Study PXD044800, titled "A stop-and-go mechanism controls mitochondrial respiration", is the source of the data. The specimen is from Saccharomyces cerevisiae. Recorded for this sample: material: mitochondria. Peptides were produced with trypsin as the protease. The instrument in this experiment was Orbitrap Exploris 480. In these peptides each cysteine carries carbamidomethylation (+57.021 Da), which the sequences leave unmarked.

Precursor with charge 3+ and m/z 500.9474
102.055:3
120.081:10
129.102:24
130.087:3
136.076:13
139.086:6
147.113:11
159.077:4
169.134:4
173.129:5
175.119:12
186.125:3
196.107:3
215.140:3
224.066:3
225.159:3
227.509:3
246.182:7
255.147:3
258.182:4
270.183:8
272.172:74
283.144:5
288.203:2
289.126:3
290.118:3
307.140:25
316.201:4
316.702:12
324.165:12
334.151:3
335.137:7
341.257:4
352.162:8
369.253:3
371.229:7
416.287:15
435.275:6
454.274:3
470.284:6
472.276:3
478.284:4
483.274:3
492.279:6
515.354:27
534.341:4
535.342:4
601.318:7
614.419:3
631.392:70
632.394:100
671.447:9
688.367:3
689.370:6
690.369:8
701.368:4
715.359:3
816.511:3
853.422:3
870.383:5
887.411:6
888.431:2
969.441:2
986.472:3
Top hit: KLETENDGVVGLVK, probability 99%
PTMs: none
Formula: C65H113N17O23
Intensity explained: 24%
Source protein: Succinate dehydrogenase [ubiquinone] cytochrome b small subunit, mitochondrial (SDH4, P37298)
Protein positions: 150-163
Protein's organism: Saccharomyces cerevisiae
Measured neutral mass: 1499.820 Da
Fragment ions: [(102.055, "Imm-E"), (129.102, "y1-H2O"), (130.087, "y1-NH3"), (147.113, "y1"), (225.159, "b2-NH3"), (246.182, "y2"), (258.182, "y5²⁺"), (341.257, "y3-H2O"), (371.229, "b3"), (416.287, "y4"), (472.276, "b4"), (515.354, "y5"), (601.318, "b5"), (614.419, "y6"), (671.447, "y7"), (715.359, "b6"), (870.383, "b8-NH3"), (887.411, "b8"), (969.441, "b9-NH3"), (986.472, "b9")]